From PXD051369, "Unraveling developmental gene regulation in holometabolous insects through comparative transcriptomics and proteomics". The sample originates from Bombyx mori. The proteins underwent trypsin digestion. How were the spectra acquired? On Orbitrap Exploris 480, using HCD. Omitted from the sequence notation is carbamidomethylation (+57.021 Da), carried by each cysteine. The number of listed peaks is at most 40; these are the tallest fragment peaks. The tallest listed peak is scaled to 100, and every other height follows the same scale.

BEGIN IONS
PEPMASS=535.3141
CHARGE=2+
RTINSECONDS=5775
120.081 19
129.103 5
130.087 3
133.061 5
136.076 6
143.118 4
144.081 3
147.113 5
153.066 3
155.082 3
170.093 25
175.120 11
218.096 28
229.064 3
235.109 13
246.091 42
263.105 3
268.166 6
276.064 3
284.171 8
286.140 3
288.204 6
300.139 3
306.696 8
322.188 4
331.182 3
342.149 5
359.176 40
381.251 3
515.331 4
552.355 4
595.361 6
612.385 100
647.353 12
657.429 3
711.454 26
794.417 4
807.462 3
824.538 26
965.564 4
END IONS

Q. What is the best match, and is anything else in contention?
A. NMLVPGLLGR
Estimated probability: 99%

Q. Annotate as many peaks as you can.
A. 155.082 = PG internal, 175.120 = y1, 218.096 = a2, 229.064 = b2-NH3, 246.091 = b2, 268.166 = PGL internal, 306.696 = y6++, 331.182 = a3, 342.149 = b3-NH3, 359.176 = b3, 381.251 = PGLL internal, 515.331 = y5, 595.361 = y6-NH3, 612.385 = y6, 711.454 = y7, 824.538 = y8

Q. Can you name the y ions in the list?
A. y1, y5, y6, y7 and y8.